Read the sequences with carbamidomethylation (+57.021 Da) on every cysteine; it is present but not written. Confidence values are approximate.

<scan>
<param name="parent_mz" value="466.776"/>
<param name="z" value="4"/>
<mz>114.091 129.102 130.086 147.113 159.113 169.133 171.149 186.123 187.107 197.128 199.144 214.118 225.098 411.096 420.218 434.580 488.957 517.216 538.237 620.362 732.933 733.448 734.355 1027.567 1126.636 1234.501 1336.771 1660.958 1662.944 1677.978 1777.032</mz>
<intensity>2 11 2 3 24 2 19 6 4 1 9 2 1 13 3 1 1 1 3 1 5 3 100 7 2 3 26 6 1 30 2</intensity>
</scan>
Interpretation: SVNVKPLVTHRFPLEK
Assignment confidence: 99%
PTMs: none; Theoretical neutral mass: 1863.0731 Da
Fragment ions:
  1677.978 y14
  1336.771 y11
  159.113 a2
  129.102 y1-H2O
  1027.567 y8
  1660.958 y14-NH3
  732.933 y12^2
  187.107 b2
  147.113 y1
  1126.636 y9
  1777.032 y15
  130.086 y1-NH3
  620.362 y10^2
  488.957 y12^3

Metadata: Sampled organism(s): Homo sapiens. Conditions of this sample: strain: HCT116; material: cells; treatment: DSP crosslinking; extract: immunoprecipitation, on-bead tryptic digest. The peptides come from proteins digested with trypsin. The instrument used was Q Exactive Plus. The software merged each recognised isotope cluster into one peak at charge 1.